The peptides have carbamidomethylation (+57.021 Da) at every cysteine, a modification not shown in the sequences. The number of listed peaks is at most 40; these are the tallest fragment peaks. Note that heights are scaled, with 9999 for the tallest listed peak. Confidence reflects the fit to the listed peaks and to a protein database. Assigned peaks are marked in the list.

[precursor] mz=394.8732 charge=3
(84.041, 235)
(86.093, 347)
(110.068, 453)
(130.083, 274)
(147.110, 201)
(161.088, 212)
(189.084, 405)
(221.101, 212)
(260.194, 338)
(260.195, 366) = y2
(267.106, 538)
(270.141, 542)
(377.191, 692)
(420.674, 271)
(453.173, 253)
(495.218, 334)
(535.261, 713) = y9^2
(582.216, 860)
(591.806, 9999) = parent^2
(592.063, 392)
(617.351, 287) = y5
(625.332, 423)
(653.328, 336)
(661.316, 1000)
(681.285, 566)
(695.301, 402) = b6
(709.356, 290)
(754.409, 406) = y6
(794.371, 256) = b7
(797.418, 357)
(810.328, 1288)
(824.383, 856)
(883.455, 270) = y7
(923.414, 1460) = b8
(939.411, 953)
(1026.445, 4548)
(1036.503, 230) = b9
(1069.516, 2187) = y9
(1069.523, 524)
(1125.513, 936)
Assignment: IGEEHEVEIK
How sure: 0.99
Chemical formula: C51H83N13O19
Calculated monoisotopic mass: 1181.5928 Da
Intensity explained: 47%
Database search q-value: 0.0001
From protein: peptidylprolyl isomerase (CPM_1476, A0A1N5VTK7)
Stretches of unproven order: G2-E3

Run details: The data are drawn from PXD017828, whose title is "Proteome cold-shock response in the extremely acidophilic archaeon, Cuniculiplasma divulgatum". The sample was obtained from Cuniculiplasma divulgatum. Conditions of this sample: strain: S5 (JCM 30642T); material: cells; medium: modified DSMZ medium 88. The protein sample was treated with trypsin for digestion.